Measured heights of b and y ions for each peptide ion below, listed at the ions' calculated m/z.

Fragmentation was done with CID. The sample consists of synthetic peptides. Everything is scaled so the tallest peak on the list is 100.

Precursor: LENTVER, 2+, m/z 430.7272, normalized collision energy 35
- 175.119 <8> [y1]
- 243.134 <36> [b2]
- 304.162 <9> [y2]
- 309.664 <2> [y5(2+)]
- 357.177 <7> [b3]
- 374.185 <5> [y6(2+)]
- 403.230 <16> [y3]
- 458.225 <5> [b4]
- 504.278 <11> [y4]
- 557.293 <2> [b5]
- 618.321 <100> [y5]
- 686.336 <4> [b6]
- 747.363 <7> [y6]

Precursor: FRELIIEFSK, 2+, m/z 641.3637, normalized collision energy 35
- 234.145 <18> [y2]
- 304.177 <4> [b2]
- 330.197 <1> [b5(2+)]
- 381.213 <37> [y3]
- 386.739 <1> [b6(2+)]
- 425.258 <1> [y7(2+)]
- 433.219 <4> [b3]
- 451.261 <3> [b7(2+)]
- 489.779 <1> [y8(2+)]
- 510.256 <21> [y4]
- 524.795 <3> [b8(2+)]
- 546.303 <8> [b4]
- 567.830 <3> [y9(2+)]
- 568.311 <4> [b9(2+)]
- 623.340 <30> [y5]
- 659.388 <21> [b5]
- 736.424 <5> [y6]
- 772.472 <45> [b6]
- 849.508 <7> [y7]
- 901.514 <100> [b7]
- 978.551 <13> [y8]
- 1048.583 <56> [b8]
- 1134.652 <1> [y9]
- 1135.615 <32> [b9]

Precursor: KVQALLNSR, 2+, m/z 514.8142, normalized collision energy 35
- 175.119 <9> [y1]
- 214.137 <1> [b4(2+)]
- 228.171 <11> [b2]
- 245.143 <5> [y4(2+)]
- 262.151 <10> [y2]
- 327.221 <2> [b6(2+)]
- 337.203 <2> [y6(2+)]
- 356.229 <8> [b3]
- 376.194 <19> [y3]
- 384.242 <6> [b7(2+)]
- 401.233 <7> [y7(2+)]
- 427.266 <9> [b4]
- 450.767 <13> [y8(2+)]
- 489.278 <30> [y4]
- 540.350 <15> [b5]
- 602.362 <17> [y5]
- 653.434 <11> [b6]
- 673.399 <48> [y6]
- 767.477 <12> [b7]
- 801.458 <100> [y7]
- 854.509 <8> [b8]
- 900.526 <78> [y8]